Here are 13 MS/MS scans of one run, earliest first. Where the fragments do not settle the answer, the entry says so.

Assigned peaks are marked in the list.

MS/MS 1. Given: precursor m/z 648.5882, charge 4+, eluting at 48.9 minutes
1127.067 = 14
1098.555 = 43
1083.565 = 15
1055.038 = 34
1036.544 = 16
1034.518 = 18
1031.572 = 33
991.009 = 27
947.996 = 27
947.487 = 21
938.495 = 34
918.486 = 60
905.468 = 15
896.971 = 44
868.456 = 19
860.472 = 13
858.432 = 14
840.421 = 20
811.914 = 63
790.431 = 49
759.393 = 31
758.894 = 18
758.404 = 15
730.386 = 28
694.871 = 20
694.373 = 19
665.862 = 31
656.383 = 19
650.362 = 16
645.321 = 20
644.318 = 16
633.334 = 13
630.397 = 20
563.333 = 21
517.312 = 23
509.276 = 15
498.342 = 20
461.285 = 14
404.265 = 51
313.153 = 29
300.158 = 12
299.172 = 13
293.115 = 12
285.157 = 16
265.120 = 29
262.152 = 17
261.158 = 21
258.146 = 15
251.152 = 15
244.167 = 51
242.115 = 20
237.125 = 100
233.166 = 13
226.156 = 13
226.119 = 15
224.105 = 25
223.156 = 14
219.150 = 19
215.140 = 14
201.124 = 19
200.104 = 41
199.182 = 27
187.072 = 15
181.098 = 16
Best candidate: no confident match
Precursor neutral mass: 2590.324 Da

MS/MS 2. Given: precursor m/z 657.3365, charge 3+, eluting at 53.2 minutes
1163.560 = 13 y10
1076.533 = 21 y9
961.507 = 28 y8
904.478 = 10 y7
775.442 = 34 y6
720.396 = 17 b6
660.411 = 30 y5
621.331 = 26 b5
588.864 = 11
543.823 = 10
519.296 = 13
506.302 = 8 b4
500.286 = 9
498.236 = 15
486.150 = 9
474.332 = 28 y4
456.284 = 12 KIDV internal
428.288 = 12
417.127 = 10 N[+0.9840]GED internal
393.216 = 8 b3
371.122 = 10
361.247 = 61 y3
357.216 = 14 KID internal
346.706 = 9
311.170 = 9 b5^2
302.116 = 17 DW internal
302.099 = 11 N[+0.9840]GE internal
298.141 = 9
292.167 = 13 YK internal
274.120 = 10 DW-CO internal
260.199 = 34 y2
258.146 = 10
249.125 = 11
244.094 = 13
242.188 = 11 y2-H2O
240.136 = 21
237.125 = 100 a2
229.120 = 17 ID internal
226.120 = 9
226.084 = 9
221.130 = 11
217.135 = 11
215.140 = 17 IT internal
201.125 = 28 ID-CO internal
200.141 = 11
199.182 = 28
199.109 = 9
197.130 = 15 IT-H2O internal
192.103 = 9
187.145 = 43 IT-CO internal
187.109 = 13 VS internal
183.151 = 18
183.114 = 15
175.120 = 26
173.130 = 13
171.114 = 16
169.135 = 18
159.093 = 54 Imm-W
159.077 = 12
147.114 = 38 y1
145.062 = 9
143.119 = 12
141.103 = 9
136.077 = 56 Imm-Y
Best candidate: TYKIDVSSN[+0.9840]GEDWITIK
Confidence: 90%
Could also be: none
Mods: deamidation on N9 | Explained intensity: 67% | Source protein: Neuropilin-1 (NRP1, O14786) | Position in protein: 357-373 | Protein's organism: Homo sapiens | Precursor neutral mass: 1968.988 Da

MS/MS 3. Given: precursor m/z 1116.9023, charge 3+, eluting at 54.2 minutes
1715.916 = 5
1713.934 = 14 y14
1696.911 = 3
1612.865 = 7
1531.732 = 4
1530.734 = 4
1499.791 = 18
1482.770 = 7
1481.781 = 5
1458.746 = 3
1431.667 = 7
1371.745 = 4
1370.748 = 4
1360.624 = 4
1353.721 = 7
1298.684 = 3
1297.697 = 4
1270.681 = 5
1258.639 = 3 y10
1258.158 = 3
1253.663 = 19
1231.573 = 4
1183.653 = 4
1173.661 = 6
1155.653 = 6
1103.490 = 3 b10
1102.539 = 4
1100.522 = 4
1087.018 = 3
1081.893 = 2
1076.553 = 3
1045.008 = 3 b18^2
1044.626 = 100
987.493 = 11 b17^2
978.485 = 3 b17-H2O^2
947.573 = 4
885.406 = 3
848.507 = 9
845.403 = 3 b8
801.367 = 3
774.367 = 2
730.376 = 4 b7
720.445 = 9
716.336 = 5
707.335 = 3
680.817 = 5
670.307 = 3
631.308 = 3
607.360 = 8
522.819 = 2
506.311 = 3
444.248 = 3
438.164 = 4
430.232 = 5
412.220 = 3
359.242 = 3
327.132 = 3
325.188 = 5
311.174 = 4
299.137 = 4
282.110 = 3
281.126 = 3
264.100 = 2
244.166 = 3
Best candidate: TDPTTLTDEEINRFARLDIDPETITWQR with an M+2 precursor
Confidence: 35%
Could also be: none
Precursor neutral mass: 3347.685 Da (M+2 peak)

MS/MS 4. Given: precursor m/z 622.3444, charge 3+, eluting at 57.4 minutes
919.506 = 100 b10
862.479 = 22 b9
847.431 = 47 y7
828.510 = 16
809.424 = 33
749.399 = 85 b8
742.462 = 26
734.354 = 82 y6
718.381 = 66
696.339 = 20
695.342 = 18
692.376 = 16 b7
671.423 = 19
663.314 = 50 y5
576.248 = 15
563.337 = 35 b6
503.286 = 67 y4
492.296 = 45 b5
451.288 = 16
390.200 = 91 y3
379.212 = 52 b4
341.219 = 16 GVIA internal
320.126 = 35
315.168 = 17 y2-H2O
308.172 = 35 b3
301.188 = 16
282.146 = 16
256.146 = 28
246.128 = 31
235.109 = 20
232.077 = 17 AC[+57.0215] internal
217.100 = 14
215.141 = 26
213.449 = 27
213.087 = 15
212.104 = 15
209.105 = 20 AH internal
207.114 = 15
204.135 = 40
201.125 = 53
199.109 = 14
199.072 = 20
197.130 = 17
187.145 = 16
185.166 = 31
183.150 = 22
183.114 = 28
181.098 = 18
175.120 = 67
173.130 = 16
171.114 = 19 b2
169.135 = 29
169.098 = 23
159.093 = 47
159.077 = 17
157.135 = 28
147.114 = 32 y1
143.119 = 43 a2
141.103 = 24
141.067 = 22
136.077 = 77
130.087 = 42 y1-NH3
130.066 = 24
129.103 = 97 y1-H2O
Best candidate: VAHALAEGLGVIAC[+57.0215]IGE[+57.0215]K
Confidence: 75%
Could also be: none
Precursor neutral mass: 1864.011 Da

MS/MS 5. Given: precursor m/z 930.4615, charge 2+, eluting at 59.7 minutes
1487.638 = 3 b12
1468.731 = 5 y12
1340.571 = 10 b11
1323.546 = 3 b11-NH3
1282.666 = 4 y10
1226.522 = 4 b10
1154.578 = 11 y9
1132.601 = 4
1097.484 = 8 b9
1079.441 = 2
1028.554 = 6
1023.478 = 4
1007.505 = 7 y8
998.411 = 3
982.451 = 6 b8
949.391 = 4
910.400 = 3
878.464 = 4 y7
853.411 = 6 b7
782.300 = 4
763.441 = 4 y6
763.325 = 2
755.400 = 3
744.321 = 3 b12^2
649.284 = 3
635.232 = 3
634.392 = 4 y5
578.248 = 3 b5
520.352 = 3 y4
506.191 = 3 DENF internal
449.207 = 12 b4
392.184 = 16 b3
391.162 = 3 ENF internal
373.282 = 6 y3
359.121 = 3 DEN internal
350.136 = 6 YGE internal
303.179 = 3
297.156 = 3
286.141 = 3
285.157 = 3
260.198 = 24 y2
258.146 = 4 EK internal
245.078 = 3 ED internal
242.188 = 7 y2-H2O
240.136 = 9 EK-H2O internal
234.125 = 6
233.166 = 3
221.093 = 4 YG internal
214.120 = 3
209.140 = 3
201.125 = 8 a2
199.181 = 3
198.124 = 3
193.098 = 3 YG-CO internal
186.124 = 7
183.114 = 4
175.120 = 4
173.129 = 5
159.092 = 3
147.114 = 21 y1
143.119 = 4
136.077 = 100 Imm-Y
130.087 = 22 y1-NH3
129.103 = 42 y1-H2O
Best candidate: [+27.9949]-SIYGEKFEDENFILK
Confidence: 55%
Could also be: none
Precursor neutral mass: 1858.908 Da

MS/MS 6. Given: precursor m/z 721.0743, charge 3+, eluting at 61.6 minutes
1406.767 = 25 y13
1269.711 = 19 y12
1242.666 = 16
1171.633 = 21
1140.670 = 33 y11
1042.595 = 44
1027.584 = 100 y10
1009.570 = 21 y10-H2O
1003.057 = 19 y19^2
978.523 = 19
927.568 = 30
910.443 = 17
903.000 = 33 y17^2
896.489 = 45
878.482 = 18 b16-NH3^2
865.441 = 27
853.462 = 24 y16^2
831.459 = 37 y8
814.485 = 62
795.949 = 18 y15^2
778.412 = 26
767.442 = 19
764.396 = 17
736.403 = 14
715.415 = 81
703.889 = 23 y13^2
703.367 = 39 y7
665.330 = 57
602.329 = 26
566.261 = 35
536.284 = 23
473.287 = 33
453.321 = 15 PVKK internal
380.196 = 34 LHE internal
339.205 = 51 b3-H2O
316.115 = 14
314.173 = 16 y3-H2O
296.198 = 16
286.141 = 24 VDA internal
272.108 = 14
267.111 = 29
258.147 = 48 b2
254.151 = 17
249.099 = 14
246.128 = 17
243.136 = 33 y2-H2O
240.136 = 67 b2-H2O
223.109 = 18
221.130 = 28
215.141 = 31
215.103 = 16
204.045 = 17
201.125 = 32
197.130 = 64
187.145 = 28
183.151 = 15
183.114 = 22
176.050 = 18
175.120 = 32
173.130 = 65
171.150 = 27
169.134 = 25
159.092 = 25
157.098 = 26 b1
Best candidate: [+43.0058]-ITVVDALHEIPVKKGEGAEL
Confidence: 85%
Could also be: none
Mods: carbamylation on the N-terminus | Explained intensity: 38% | Source protein: Insulin-like growth factor-binding protein 7 (IGFBP7, Q16270) | Position in protein: 263-282 | Protein's organism: Homo sapiens | Precursor neutral mass: 2160.201 Da

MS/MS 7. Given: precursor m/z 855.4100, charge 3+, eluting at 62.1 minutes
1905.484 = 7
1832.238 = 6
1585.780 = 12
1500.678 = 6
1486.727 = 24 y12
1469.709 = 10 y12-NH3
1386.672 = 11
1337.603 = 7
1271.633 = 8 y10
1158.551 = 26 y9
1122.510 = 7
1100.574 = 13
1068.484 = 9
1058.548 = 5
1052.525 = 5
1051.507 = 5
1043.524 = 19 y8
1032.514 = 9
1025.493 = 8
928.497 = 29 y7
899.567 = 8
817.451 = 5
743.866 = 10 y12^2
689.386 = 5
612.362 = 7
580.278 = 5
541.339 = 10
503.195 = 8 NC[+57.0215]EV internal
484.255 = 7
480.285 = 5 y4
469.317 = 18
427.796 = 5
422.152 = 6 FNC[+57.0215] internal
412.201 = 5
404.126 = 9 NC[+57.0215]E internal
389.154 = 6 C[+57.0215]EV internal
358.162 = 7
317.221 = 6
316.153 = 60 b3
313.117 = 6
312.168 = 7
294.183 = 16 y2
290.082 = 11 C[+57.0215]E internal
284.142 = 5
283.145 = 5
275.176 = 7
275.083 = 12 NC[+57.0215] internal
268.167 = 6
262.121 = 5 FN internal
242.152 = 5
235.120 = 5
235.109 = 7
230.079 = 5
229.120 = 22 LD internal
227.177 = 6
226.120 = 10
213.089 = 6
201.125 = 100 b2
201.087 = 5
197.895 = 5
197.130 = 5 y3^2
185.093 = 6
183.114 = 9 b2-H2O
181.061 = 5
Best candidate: SLDLFNC[+57.0215]EVTNLN[+0.9840]DYRESVFK
Confidence: 99%
Could also be: none
Mods: carbamidomethylation on C7 and deamidation on N13 | Explained intensity: 57% | Source protein: Acidic leucine-rich nuclear phosphoprotein 32 family member B (ANP32B, Q92688) | Position in protein: 117-137 | Protein's organism: Homo sapiens | Precursor neutral mass: 2563.208 Da

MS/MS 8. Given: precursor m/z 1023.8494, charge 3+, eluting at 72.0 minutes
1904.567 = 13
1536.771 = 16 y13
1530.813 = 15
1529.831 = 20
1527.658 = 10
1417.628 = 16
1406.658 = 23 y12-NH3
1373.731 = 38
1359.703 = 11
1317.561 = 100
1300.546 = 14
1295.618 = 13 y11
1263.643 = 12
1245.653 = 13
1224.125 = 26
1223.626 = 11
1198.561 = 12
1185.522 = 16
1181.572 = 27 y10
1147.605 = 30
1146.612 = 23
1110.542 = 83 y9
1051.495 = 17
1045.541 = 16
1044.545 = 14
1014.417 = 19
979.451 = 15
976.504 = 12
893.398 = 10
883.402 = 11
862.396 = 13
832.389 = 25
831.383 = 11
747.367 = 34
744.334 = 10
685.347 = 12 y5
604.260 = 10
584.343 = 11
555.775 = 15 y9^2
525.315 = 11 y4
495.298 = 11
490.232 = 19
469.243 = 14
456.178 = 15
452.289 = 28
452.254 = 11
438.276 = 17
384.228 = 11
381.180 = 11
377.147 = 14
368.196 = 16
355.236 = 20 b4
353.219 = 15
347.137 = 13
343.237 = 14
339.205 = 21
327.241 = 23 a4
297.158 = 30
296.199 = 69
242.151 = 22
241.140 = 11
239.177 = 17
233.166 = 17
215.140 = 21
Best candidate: LGLALNYSVFYYEIQNAPEQAC[+57.0215]H[+57.0215]LAK
Confidence: 35%
Could also be: none
Precursor neutral mass: 3068.526 Da

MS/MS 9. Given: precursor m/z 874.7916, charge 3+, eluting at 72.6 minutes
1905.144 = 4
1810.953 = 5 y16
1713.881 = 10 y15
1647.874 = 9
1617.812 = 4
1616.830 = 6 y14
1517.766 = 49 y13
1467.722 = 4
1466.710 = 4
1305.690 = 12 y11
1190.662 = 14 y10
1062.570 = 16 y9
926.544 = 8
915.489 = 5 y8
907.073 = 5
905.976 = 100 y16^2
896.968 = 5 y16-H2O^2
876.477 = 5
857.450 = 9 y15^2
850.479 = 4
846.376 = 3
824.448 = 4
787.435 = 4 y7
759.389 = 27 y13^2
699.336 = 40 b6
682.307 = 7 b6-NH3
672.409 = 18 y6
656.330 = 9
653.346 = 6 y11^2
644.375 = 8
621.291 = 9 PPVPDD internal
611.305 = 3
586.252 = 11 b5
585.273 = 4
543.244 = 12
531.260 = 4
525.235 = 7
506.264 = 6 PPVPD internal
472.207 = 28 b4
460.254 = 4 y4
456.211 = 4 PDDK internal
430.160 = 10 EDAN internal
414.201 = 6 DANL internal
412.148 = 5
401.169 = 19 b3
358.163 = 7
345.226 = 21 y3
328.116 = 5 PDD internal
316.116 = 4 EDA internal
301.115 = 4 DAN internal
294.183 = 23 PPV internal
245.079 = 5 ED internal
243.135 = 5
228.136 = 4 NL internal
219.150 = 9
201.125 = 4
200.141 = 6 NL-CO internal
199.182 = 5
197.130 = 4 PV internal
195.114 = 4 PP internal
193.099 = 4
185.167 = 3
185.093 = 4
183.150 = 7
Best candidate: [+43.0058]-IEDANLIPPVPDDKFQDLVDAVR
Confidence: 80%
Could also be: none
Precursor neutral mass: 2621.353 Da

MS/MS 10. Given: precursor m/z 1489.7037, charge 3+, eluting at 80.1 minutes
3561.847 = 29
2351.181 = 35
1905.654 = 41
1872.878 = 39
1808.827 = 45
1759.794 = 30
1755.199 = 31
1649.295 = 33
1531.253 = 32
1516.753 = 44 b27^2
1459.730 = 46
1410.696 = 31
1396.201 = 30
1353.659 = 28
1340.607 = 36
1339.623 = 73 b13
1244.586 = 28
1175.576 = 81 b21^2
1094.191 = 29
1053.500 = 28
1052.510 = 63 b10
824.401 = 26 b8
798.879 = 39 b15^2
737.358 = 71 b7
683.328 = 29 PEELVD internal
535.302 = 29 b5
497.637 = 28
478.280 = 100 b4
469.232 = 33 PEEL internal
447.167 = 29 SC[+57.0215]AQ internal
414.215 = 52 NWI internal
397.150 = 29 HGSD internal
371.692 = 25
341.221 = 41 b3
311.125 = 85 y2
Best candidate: NIIHGSDSVESAEKEIGLWFHPEELVDYTSC[+57.0215]AQNWIYE with an M+1 precursor
Confidence: 80%
Could also be: NIIHGSDSVESAEKEIGLWFHPEELVDYTSC[+57.0215]AQN[+0.9840]WIYE, 10%
Source protein: Nucleoside diphosphate kinase A (NME1, P15531) | Position in protein: 115-152 | Protein's organism: Homo sapiens | Precursor neutral mass: 4466.089 Da (M+1 peak)

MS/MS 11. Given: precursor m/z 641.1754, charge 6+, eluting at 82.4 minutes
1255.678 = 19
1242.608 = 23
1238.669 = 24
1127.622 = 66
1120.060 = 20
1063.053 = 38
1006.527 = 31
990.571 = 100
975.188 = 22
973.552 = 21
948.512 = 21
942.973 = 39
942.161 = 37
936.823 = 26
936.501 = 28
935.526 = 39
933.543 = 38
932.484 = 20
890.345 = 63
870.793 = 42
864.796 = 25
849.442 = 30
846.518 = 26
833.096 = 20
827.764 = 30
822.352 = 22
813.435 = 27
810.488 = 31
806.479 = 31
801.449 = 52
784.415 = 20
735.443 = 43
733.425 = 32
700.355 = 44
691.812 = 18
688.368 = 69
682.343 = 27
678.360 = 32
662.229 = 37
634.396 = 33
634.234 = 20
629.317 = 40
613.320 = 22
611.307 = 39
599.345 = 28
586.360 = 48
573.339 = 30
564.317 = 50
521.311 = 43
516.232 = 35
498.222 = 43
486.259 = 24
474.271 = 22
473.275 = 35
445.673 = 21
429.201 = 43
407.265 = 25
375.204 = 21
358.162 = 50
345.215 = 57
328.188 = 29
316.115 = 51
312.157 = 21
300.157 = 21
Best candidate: no confident match
Precursor neutral mass: 3841.009 Da

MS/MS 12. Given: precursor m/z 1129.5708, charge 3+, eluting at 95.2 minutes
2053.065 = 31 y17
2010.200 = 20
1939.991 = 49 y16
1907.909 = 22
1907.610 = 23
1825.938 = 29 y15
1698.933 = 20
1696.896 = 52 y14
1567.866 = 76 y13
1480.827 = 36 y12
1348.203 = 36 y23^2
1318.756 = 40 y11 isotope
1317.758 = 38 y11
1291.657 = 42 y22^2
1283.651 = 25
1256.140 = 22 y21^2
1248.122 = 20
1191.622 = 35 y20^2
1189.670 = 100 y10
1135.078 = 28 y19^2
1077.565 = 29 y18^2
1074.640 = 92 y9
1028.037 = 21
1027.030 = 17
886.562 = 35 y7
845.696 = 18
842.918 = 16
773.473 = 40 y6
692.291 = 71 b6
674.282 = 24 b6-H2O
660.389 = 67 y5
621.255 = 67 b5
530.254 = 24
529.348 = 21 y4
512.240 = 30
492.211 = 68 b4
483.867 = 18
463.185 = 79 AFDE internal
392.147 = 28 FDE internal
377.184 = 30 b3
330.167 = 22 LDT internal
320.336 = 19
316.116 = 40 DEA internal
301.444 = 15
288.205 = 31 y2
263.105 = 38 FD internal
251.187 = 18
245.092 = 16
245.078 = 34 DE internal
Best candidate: [+57.0215]-TAFDEAIAELDTLNEESYKDSTLIMQLLR
Confidence: 50%
Could also be: none
Precursor neutral mass: 3385.691 Da

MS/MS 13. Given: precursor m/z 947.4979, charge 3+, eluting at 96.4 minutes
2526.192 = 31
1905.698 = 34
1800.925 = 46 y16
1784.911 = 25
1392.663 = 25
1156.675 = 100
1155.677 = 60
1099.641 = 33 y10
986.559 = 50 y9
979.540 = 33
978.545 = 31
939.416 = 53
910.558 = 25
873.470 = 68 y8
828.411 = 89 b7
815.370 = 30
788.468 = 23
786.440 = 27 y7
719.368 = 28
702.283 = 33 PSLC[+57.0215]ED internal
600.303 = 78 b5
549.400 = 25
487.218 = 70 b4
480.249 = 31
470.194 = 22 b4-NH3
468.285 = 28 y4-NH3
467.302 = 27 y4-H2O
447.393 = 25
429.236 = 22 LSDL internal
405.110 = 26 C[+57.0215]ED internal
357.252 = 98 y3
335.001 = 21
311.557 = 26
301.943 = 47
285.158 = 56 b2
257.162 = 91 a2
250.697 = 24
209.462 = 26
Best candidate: [+57.0215]-NLSDLIDLVPSLC[+57.0215]EDLLSSVDQPLK
Confidence: 40%
Could also be: none
Precursor neutral mass: 2839.472 Da

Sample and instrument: Organism of origin: Homo sapiens. Conditions of this sample: strain: MDA-MB-231; material: conditioned medium (secretome); health: breast cancer; time: 48 h conditioning. Enzyme: trypsin. Mass spectrometer: Q Exactive HF.